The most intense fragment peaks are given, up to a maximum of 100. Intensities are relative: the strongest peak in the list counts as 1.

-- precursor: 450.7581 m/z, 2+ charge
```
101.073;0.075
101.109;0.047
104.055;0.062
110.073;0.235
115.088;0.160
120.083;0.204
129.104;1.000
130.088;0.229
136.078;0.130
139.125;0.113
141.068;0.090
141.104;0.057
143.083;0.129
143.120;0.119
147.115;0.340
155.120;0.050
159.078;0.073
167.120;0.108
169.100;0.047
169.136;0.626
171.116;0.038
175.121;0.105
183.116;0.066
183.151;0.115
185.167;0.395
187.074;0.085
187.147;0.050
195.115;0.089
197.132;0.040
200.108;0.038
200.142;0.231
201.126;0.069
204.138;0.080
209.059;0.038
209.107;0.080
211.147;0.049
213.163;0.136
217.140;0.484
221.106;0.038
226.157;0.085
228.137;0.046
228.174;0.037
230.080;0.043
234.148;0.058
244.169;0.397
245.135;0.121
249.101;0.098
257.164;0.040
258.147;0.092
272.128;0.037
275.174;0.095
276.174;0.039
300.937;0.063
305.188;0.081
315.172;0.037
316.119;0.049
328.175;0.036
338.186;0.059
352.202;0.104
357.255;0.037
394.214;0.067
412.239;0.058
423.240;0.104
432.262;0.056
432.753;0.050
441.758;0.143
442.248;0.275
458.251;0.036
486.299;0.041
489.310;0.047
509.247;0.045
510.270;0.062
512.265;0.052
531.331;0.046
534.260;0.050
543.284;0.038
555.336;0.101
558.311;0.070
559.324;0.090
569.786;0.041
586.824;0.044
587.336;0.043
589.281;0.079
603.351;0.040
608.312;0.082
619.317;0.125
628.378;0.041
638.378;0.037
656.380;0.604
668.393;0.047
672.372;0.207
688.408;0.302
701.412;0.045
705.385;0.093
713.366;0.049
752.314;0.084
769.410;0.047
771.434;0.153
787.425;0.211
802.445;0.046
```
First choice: LMTIHASK
Assignment confidence: confident, 99%
Next best: none close
Modifications: none
Elemental formula: C39H69N11O11S
Precursor error: +13.1 ppm
Backbone bonds with an ion: 7 of 7
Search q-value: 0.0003
Precursor neutral mass: 899.502 Da
Residues whose order the peaks leave open: none
Explained peaks: 101.109 Imm-K; 104.055 Imm-M; 110.073 Imm-H; 129.104 y1-H2O; 130.088 y1-NH3; 147.115 y1; 217.140 a2; 234.148 y2; 245.135 b2; 305.188 y3; 328.175 b3-H2O; 352.202 internal TIH; 394.214 y7 2+; 423.240 internal TIHA; 441.758 parent-H2O 2+; 442.248 y4; 555.336 y5; 638.378 y6-H2O; 656.380 y6; 769.410 y7-H2O; 787.425 y7
Another precursor seems to contribute: KVADELPK, charge 2, m/z 450.27; its peaks: 228.174 b2; 244.169 y2; 357.255 y3; 486.299 y4; 543.284 b5; 771.434 y7

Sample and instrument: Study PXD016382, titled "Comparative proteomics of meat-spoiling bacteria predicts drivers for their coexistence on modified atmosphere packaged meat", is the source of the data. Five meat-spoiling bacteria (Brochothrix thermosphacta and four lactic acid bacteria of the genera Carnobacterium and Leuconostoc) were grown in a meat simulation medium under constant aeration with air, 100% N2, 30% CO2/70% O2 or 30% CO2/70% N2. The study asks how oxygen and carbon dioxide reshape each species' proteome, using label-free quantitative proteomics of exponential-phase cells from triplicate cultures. Proteins were proteolysed with trypsin. Peptides were fragmented with HCD and the spectra were recorded on Q Exactive HF-X.